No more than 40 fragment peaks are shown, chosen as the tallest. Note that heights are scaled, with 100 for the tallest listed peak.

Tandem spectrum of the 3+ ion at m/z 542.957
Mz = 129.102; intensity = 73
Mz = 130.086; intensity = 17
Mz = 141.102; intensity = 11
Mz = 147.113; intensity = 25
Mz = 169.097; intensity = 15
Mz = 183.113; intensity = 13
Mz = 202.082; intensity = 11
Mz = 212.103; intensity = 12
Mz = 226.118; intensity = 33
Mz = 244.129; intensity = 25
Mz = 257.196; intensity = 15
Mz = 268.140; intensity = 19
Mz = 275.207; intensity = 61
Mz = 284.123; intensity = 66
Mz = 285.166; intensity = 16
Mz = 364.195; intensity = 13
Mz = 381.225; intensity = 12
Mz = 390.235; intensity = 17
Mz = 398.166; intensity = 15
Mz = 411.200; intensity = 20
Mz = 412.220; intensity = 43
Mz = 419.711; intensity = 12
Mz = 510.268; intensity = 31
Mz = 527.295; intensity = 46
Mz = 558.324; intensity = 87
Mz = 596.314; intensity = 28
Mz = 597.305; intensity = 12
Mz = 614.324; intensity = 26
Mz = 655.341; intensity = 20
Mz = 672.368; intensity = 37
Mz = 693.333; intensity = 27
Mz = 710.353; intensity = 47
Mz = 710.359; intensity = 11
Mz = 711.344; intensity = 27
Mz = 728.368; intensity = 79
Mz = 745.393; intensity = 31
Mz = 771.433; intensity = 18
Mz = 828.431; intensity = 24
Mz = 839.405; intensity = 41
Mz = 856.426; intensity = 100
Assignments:
m/z 147.113: y_1+
m/z 275.207: y_2+
m/z 390.235: y_3+
m/z 558.324: y_5+
m/z 672.368: y_6+
m/z 771.433: y_7+
m/z 285.166: b_2+
m/z 527.295: b_4+
m/z 614.324: b_5+
m/z 728.368: b_6+
m/z 856.426: b_7+
m/z 129.102: y_1-H2O+
m/z 130.086: y_1-NH3+
m/z 257.196: y_2-H2O+
m/z 655.341: y_6-NH3+
m/z 268.140: b_2-NH3+
m/z 381.225: b_3-NH3+
m/z 510.268: b_4-NH3+
m/z 596.314: b_5-H2O+
m/z 710.359: b_6-H2O+
m/z 711.344: b_6-NH3+
m/z 839.405: b_7-NH3+
m/z 419.711: b_7-H2O++
m/z 828.431: a_7+
m/z 141.102: int PA-CO
m/z 169.097: int PA
m/z 202.082: int SN
m/z 212.103: int NP
m/z 244.129: int DK
m/z 284.123: int PAD
m/z 398.166: int NPAD
m/z 412.220: int PADK
Candidate: QRLESNQVNPADKK
P(correct): 99%
Chemical formula: C67H115N23O24; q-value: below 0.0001; Species: Priestia megaterium; Precursor neutral mass: 1625.849 Da

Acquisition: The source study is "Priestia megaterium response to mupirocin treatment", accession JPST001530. Taxonomy: Priestia megaterium NBRC 15308 = ATCC 14581. Experimental condition: strain: NBRC 15308 (ATCC 14581). The protease here was trypsin. Instrument: Q Exactive.